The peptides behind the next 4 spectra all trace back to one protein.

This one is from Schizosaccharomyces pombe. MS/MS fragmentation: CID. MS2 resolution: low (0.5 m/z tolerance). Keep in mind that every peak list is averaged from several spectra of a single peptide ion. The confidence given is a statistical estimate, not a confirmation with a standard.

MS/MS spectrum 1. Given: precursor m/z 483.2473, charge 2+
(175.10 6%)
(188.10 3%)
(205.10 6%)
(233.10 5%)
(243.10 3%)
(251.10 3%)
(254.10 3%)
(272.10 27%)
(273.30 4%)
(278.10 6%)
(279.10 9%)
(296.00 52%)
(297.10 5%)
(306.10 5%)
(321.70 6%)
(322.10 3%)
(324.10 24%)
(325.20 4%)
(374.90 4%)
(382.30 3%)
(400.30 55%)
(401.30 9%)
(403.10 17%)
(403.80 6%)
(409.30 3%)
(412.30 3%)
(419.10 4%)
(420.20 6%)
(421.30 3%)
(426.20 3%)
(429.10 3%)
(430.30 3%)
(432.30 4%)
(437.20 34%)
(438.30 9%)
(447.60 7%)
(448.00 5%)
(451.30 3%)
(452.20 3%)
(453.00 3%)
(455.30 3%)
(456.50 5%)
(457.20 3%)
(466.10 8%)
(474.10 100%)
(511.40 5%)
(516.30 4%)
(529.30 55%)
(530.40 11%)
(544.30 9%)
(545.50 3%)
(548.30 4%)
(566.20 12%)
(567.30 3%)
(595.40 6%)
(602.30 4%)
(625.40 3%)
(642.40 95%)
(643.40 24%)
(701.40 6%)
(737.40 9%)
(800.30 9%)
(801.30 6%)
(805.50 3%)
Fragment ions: 175.10: y1, 272.10: y2, 400.30: y3, 529.30: y4, 642.40: y5, 805.50: y6, 403.10: y6^2, 324.10: b2, 437.20: b3, 566.20: b4, 382.30: y3-18, 625.40: y5-17, 306.10: b2-18, 419.10: b3-18, 548.30: b4-18, 296.00: a2, 474.10: prec-18^2, 401.30: y3 13C, 438.30: b3 13C, 530.40: y4 13C, 567.30: b4 13C, 643.40: y5 13C
Putative peptide: C(+57.02)YLEKPR, very strong

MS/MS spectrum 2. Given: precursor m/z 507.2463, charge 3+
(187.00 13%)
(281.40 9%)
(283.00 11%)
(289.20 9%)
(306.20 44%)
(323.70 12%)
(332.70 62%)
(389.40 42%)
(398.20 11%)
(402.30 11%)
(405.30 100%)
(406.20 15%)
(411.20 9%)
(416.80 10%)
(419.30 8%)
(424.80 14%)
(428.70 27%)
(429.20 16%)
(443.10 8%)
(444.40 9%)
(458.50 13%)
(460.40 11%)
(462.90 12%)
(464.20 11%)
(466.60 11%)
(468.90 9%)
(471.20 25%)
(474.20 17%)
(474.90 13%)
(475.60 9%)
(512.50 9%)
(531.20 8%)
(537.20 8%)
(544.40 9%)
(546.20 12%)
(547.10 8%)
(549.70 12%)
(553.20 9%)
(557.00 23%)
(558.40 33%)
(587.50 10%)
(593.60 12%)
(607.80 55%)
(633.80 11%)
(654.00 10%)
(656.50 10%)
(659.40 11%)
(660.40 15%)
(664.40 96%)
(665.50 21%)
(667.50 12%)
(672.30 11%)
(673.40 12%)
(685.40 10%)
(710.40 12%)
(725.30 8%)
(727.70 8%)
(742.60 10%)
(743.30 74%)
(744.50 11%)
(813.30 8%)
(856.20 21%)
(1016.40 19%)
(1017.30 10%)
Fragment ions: 306.20: y2, 405.30: y3, 664.40: y5, 332.70: y5^2, 389.40: y6^2, 424.80: y7^2, 546.20: y9^2, 667.50: y11^2, 187.00: b2, 429.20: b4, 672.30: b6, 743.30: b7, 428.70: b8^2, 1016.40: b9, 558.40: b10^2, 607.80: b11^2, 673.40: b12^2, 411.20: b4-18, 725.30: y12^2 or b7-18, 406.20: y3 13C, 665.50: y5 13C, 1017.30: b9 13C
Putative peptide: ADELQDALC(+57.02)VVMR, very strong

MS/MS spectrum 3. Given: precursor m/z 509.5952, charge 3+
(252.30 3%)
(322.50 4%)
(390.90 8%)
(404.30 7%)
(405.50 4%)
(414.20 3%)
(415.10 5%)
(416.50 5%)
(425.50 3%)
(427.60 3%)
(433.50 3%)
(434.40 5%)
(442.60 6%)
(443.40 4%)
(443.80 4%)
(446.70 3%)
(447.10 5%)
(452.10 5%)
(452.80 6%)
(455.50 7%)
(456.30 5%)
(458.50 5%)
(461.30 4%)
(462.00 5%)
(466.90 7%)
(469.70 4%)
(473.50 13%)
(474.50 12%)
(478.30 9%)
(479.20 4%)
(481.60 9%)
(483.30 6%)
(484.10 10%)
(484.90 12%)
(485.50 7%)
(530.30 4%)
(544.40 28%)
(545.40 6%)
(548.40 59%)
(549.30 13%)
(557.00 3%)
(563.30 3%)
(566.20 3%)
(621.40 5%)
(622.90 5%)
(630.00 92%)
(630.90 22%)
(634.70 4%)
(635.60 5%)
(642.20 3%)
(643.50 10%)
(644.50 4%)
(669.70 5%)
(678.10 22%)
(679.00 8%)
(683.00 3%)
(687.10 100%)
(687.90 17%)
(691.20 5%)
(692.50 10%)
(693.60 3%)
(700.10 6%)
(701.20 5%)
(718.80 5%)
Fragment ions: 473.50: y4, 544.40: y5, 643.50: y6, 390.90: y7^2, 548.40: y10^2, 630.00: y11^2, 687.10: y12^2, 678.10: y12-18^2, 545.40: y5 13C, 644.50: y6 13C
Putative peptide: GPNYDAEHVAAVRK, very strong

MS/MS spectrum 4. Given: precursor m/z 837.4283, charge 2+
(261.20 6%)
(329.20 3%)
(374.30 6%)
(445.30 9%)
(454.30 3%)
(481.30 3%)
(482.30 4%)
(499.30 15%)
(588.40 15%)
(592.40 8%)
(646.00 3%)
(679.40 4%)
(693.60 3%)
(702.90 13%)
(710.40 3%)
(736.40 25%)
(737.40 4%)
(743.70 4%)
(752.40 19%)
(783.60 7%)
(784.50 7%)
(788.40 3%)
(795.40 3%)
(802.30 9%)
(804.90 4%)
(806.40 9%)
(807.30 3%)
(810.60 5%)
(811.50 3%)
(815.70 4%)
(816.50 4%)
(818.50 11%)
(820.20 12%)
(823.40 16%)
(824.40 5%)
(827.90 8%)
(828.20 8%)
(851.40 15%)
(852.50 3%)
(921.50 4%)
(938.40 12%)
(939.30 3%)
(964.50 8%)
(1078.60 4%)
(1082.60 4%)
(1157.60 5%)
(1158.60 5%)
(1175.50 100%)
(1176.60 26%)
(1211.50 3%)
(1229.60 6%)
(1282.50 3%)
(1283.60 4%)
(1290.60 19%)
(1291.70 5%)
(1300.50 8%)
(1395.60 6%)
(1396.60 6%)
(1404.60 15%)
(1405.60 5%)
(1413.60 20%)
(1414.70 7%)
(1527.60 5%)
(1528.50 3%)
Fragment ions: 261.20: y2, 374.30: y3, 445.30: y4, 592.40: y5, 679.40: y6, 736.40: y7, 851.40: y8, 964.50: y9, 1078.60: y10, 1175.50: y11, 588.40: y11^2, 1290.60: y12, 646.00: y12^2, 1404.60: y13, 702.90: y13^2, 752.40: y14^2, 499.30: b5, 710.40: b7, 823.40: b8, 938.40: b9, 1082.60: b11, 1229.60: b12, 1300.50: b13, 1413.60: b14, 1527.60: b15, 1157.60: y11-18, 481.30: b5-18, 482.30: b5-17, 806.40: b8-17, 921.50: b9-17, 1211.50: b12-18, 1282.50: b13-18, 1283.60: b13-17, 1395.60: b14-18, 1396.60: b14-17, 795.40: a8, 737.40: y7 13C, 807.30: b8-17 13C, 824.40: b8 13C, 852.50: y8 13C, 939.30: b9 13C, 1176.60: y11 13C, 1291.70: y12 13C, 1405.60: y13 13C, 1414.70: b14 13C, 1528.50: b15 13C
Putative peptide: GLVNDPNLDGSFAINK, very strong

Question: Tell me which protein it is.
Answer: Phospho-2-dehydro-3-deoxyheptonate aldolase, tyrosine-inhibited (aro4, Q9UT09).

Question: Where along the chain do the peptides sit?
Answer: ADELQDALCVVMR (92-104), CYLEKPR (105-111), GLVNDPNLDGSFAINK (118-133), GPNYDAEHVAAVRK (251-264).

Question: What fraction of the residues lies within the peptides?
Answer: They account for 50 of the protein's 372 residues (13%).